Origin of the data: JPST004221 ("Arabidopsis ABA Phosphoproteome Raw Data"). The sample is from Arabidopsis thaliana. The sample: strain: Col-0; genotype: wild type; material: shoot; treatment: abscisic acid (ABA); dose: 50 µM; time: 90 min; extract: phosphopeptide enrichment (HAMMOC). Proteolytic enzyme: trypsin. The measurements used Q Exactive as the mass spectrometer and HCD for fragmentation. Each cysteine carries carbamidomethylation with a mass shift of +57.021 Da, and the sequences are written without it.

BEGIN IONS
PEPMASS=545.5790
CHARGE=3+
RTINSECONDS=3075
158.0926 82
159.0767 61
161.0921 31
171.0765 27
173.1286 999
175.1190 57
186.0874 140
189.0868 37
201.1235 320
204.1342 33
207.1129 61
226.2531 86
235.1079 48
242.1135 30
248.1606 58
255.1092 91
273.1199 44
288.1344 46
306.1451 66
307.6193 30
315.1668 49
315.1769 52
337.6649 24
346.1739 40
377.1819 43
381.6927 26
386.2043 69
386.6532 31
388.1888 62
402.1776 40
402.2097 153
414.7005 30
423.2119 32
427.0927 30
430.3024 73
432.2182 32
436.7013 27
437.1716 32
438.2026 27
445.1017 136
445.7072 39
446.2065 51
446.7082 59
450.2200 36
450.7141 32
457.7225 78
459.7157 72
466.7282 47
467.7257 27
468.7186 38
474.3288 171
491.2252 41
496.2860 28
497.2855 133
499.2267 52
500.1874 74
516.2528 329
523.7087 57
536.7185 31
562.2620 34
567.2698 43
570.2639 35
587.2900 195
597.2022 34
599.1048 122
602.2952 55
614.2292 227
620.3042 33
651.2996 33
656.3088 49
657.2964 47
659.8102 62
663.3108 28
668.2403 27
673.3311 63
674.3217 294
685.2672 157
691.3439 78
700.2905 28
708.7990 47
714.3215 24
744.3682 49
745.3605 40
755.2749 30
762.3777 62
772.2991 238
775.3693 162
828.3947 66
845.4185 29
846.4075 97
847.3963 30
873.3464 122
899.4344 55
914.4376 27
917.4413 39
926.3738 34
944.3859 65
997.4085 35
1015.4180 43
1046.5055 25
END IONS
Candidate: SLNASFAATSANSAS(ph)R (prob. 80%); else SLNASFAATSANS(ph)ASR (prob. 15%)
Observed mass: 1633.715 Da
Labelled peaks for the first candidate: 158.09 = y1-NH3, 159.08 = int(AS), 161.09 = int(TS-CO), 171.08 = int(TS-H2O), 173.13 = a2, 175.12 = y1, 186.09 = int(NA), 189.09 = int(TS), 201.12 = b2, 207.11 = int(SF-CO), 235.11 = int(SF), 255.11 = int(NAS-H2O), 273.12 = int(NAS), 288.13 = int(ASF-H2O), 306.15 = int(ASF), 307.62 = y5++, 315.17 = b3, 315.18 = y3-H3PO4, 337.66 = y7-H3PO4++, 377.18 = int(ASFA), 386.20 = b4, 386.65 = y7++, 388.19 = y8-H3PO4++, 402.21 = y4-H3PO4, 500.19 = y4, 516.25 = y5-H3PO4, 587.29 = y6-H3PO4, 597.20 = y5-NH3, 602.30 = b6-H2O, 614.23 = y5, 620.30 = b6, 668.24 = y6-NH3, 673.33 = b7-H2O, 674.32 = b7-NH3, 685.27 = y6, 691.34 = b7, 708.80 = y14-H2O++, 744.37 = b8-H2O, 755.27 = y7-NH3, 762.38 = b8, 772.30 = y7, 775.37 = y8-H3PO4, 845.42 = b9-H2O, 846.41 = b9-NH3, 873.35 = y8, 917.44 = y10-H3PO4, 926.37 = y9-H2O, 944.39 = y9, 997.41 = y10-H2O, 1015.42 = y10